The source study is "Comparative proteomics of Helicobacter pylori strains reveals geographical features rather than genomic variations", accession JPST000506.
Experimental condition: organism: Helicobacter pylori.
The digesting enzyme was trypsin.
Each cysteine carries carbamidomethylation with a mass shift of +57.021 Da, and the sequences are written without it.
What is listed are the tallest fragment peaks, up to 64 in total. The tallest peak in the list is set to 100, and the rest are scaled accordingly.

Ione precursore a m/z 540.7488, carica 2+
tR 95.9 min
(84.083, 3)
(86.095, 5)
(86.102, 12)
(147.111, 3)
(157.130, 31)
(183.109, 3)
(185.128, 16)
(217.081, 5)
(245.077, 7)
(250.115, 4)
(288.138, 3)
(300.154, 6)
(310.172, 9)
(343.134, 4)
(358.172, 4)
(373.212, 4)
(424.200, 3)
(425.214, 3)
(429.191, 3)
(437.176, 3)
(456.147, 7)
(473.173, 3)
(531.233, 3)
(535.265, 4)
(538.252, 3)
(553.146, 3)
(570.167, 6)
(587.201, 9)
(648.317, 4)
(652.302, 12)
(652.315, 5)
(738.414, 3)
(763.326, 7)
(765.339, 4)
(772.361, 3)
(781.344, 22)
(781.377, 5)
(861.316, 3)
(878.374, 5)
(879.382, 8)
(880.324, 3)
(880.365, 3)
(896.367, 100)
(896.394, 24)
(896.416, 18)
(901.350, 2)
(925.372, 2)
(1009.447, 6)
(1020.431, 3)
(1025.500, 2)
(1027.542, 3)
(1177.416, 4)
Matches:
- ALDENNNYK [99%]
Modified residues: none
Elemental formula: C45H69N13O18
Monoisotopic mass: 1079.4884 Da
Matched intensity: 55%
Cleavages seen: 7 of 8
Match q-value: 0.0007
Neutral mass: 1079.483 Da
Order not fixed by the main ion series: none
Annotation:
m/z 896.37: y7
m/z 157.13: a2
m/z 781.34: y6
m/z 185.13: b2
m/z 652.30: y5
m/z 310.17: y2
m/z 763.33: y6-H2O
m/z 1009.45: y8
m/z 300.15: b3
m/z 86.10: imm. L/I
m/z 878.37: y7-H2O
m/z 343.13: internal NNN
m/z 147.11: y1
m/z 538.25: y4
m/z 429.19: b4